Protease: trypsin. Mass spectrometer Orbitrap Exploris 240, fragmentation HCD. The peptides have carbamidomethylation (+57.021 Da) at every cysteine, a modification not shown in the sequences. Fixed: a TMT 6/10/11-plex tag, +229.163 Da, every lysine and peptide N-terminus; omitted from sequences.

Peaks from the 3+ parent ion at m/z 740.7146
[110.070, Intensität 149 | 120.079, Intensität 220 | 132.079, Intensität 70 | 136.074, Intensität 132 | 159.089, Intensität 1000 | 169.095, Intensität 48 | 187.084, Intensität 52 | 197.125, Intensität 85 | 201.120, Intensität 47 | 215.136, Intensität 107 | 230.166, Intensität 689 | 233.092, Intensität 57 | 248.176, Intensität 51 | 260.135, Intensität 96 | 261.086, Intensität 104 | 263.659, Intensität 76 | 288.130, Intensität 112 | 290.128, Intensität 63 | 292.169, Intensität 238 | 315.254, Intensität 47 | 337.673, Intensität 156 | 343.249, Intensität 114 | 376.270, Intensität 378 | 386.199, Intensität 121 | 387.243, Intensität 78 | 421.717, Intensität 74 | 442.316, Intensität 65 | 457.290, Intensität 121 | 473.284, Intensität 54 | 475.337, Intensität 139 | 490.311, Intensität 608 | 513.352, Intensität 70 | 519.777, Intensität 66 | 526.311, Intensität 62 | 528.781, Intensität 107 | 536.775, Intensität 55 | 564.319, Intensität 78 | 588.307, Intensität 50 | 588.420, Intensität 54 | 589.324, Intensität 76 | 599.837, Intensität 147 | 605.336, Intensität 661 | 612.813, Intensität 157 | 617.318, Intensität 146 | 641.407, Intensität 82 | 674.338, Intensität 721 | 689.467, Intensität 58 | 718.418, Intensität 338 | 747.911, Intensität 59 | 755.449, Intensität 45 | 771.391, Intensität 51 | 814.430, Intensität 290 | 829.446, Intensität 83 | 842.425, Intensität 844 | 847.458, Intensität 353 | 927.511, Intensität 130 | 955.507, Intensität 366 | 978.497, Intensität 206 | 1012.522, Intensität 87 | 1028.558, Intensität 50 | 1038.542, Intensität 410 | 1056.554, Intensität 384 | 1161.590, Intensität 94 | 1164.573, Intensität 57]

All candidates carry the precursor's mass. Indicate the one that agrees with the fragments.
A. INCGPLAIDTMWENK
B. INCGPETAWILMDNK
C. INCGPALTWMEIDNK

C (INCGPALTWMEIDNK). Matched b and y fragment ions: 8 for A, 8 for B and 15 for C.

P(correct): 99%
Peak identities:
159.089 → imm. W
169.095 → int PA
197.125 → int LT-H2O
215.136 → int LT
230.166 → intact tag
233.092 → int ME-CO
260.135 → int TW-CO
261.086 → int ME
288.130 → int TW
315.254 → a1
343.249 → b1
376.270 → y1
457.290 → b2
473.284 → y2-NH3
490.311 → y2
588.307 → y3-NH3
589.324 → a3
605.336 → y3
617.318 → b3
674.338 → b4
718.418 → y4
771.391 → b5
814.430 → a6
829.446 → y5-H2O
842.425 → b6
847.458 → y5
927.511 → a7
955.507 → b7
978.497 → y6
1028.558 → a8
1038.542 → b8-H2O
1056.554 → b8
1164.573 → y7